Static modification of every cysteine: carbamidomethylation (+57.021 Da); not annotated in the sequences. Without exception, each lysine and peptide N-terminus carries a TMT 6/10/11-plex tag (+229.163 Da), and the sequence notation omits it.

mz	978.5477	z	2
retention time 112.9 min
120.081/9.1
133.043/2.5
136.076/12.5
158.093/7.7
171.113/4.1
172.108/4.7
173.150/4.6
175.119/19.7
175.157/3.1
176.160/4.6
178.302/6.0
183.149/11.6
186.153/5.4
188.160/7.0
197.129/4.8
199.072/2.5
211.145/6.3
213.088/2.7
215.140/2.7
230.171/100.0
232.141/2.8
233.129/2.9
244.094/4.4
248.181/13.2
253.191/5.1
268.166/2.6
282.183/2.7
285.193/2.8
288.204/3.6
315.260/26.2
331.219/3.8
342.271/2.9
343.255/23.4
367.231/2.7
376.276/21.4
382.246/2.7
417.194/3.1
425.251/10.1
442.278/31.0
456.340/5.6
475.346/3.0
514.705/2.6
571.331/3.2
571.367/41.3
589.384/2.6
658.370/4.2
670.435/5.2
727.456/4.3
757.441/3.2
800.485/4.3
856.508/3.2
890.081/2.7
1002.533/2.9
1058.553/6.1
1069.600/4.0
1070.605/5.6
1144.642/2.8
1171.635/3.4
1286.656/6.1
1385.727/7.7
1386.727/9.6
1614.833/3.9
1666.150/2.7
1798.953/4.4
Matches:
1. ILDVGCGGGLLTEPLGR, 0.99
Modifications: only the fixed ones
Chemical formula: C82[13C]4H147N22[15N]O26S
Monoisotopic mass: 1955.0713 Da
Precursor mass error: +4.9 ppm
Share of listed intensity explained: 60%
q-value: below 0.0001
Protein: Ubiquinone biosynthesis O-methyltransferase, mitochondrial (Coq3, Q8BMS4)
Protein's organism: Mus musculus
Measured neutral mass: 1955.081 Da
Order not fixed by the main ion series: L11-E13, P14-L15
Peak identities:
175.119  y1
232.141  y2
442.278  y4
1069.600  y11
1286.656  y13
1385.727  y14
343.255  b1
456.340  b2
571.367  b3
670.435  b4
727.456  b5
1058.553  b9
1171.635  b10
158.093  y1-NH3
425.251  y4-NH3
315.260  a1
268.166  int. PLG
133.043  imm. C(cam)
230.171  cleaved tag
1386.727  y14 M+1

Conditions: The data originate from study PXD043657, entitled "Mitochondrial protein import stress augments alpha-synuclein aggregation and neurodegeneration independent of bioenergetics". Sample organism: Mus musculus. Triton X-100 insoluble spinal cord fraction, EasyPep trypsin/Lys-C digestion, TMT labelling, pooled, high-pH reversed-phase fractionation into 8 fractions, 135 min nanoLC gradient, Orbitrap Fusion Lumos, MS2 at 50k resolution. Conditions of this sample: material: spinal cord, Triton X-100 insoluble fraction; extract: 0.5% Triton X-100 insoluble fraction. Cleaved with trypsin. Measurements were performed with Orbitrap Fusion Lumos as the instrument.